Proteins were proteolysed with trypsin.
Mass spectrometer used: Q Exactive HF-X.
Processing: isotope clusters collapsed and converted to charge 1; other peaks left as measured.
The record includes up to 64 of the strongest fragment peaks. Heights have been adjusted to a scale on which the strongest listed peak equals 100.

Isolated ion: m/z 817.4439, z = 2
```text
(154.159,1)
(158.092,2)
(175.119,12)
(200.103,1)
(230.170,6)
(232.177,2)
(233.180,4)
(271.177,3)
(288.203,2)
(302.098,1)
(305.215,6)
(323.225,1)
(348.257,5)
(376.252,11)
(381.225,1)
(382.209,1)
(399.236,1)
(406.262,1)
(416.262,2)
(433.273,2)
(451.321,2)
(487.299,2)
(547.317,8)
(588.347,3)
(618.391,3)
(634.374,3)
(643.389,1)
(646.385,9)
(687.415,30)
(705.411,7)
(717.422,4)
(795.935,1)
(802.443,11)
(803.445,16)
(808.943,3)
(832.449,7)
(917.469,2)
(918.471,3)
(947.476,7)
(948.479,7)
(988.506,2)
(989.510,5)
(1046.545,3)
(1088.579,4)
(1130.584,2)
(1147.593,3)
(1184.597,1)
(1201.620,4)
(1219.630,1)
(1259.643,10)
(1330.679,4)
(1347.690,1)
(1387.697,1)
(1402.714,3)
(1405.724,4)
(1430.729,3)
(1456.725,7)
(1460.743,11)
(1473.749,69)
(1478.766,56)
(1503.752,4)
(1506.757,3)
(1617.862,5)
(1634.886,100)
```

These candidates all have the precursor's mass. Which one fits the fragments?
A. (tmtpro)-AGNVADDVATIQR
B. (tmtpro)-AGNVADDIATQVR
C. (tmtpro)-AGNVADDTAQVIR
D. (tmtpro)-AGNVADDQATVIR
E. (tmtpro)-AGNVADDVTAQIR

(tmtpro)-AGNVADDVTAQIR (E).

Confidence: confident
Fragment ions: 687.415 -> y6, 175.119 -> y1, 802.443 -> y7, 376.252 -> b1, 646.385 -> b4, 547.317 -> b3, 948.479 -> b7 isotope, 947.476 -> b7, 832.449 -> b6, 305.215 -> whole tag, 348.257 -> a1, 1201.620 -> y11, 717.422 -> b5, 1046.545 -> b8, 1147.593 -> b9, 588.347 -> y5, 271.177 -> y2-NH3, 618.391 -> a4, 433.273 -> b2, 487.299 -> y4, 988.506 -> y9, 158.092 -> y1-NH3, 288.203 -> y2, 416.262 -> y3, 917.469 -> y8, 1184.597 -> y11-NH3, 399.236 -> y3-NH3, 302.098 -> int ADD